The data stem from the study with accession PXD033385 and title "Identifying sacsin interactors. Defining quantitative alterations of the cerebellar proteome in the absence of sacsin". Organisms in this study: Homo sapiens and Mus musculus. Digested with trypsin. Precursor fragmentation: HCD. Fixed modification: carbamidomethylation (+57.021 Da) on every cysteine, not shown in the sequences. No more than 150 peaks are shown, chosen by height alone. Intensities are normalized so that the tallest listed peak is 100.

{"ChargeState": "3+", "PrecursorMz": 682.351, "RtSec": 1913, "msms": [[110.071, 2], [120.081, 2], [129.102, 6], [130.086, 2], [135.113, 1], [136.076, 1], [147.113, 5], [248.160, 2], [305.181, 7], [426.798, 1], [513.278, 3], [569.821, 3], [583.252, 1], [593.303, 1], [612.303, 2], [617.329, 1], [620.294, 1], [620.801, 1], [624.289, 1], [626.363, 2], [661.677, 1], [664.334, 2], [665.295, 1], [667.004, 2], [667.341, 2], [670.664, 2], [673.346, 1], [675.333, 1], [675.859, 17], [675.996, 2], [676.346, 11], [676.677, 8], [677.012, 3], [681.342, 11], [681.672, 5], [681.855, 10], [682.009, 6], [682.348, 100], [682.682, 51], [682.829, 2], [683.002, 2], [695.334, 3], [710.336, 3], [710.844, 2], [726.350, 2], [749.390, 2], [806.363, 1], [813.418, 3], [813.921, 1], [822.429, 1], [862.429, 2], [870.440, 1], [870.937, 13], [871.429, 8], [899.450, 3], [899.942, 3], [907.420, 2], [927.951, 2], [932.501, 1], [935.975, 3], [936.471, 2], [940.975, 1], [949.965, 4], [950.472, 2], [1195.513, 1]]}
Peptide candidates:
  RVIQEGRGELPDFQDGTK (very high)
Elemental formula: C87H141N27O30 | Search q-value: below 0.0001 | Neutral mass: 2044.031 Da
Matched peaks: parent+++ 682.348, parent+++ M+1 682.682, b12++ 675.859, b15++ 870.937, parent-H2O+++ 676.346, parent-H2O+++ M+1 676.677, y3 305.181, y1-H2O 129.102, y1 147.113, b17++ 949.965, y6 695.334, b16++ 899.450, b10++ 569.821, b9++ 513.278, parent-H2O+++ M+2 677.012, b14++ 813.418, y17-H2O++ 935.975, y13++ 710.336, y8 907.420, b17++ M+1 950.472, b13++ 749.390, y1-NH3 130.086, y17-H2O++ M+1 936.471, y13++ M+1 710.844, b15-NH3++ 862.429, b2-NH3++ 120.081, b5 626.363, y2 248.160, b17-H2O++ 940.975, b14++ M+1 813.921